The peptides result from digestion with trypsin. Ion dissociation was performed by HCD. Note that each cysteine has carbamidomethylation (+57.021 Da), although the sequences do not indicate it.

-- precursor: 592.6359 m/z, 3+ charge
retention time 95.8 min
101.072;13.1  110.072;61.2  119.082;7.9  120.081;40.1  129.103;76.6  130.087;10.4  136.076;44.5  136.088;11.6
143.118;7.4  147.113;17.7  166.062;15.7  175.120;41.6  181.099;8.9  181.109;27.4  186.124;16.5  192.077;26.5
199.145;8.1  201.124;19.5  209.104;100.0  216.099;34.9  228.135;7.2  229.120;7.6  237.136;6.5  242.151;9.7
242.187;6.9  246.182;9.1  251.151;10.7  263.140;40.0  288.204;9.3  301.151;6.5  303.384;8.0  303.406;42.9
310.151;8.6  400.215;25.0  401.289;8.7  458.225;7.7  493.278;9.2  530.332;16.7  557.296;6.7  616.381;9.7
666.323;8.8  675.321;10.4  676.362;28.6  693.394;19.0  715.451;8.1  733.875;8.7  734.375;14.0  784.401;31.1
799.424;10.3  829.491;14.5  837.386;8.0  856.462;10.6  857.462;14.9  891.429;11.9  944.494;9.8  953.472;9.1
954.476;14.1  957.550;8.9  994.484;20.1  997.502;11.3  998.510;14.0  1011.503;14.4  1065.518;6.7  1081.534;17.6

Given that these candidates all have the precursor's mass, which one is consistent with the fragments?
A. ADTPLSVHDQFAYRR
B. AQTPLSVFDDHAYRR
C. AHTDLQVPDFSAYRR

The answer is C, AHTDLQVPDFSAYRR.

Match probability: 99%
Assignments: 101.07 = Imm-Q; 110.07 = Imm-H; 120.08 = Imm-F; 136.08 = Imm-Y; 175.12 = y(1); 181.11 = a(2); 201.12 = int(DL-CO); 209.10 = b(2); 228.14 = int(QV); 229.12 = int(DL); 242.15 = int(LQ); 310.15 = b(3); 400.22 = y(6)²⁺; 458.23 = int(TDLQ); 666.32 = b(6); 676.36 = y(11)²⁺; 733.88 = y(12)²⁺; 734.38 = y(12)²⁺ iso1; 784.40 = y(13)²⁺; 799.42 = y(6); 994.48 = y(8)-NH3; 1011.50 = y(8)